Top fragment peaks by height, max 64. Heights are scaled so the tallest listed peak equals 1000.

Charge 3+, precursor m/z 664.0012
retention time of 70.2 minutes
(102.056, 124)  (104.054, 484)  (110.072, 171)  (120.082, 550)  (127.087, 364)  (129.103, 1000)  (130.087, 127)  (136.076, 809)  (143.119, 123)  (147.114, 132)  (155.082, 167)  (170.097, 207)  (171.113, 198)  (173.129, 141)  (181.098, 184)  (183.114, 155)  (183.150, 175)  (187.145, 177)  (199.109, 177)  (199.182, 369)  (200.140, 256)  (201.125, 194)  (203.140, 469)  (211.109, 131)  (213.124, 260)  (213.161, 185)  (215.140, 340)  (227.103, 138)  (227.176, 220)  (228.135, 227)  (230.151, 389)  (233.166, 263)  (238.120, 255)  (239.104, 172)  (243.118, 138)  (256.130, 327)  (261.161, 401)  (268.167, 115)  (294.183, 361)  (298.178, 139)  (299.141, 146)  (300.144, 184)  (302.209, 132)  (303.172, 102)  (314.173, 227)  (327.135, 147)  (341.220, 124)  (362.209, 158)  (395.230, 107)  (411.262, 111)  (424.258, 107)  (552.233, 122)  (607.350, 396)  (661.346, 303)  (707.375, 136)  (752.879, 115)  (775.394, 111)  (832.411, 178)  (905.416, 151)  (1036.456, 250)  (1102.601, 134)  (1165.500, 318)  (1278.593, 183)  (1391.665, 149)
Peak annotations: y1 147.114, y5 661.346, y7 905.416, y8 1036.456, y9 1165.500, y10 1278.593, y11 1391.665, y12 2+ 752.879, y1-H2O 129.103, y1-NH3 130.087, E immonium 102.056, M immonium 104.054
What it could be:
* MGPTVLLIEMEDWRGDK, 90%
Chemical formula: C87H140N22O27S2 | Bond coverage: 8 of 16 | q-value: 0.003 | Protein: Fibrinogen beta chain (FGB, F6PH38) | Taxon: Equus caballus | Cleavage: one end was not made by the enzyme

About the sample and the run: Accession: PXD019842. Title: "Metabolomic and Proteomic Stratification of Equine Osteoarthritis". The origin of the sample is Equus caballus. Experimental condition: material: synovial fluid; extract: ProteoMiner depleted. Enzyme: trypsin. The data come from Q Exactive.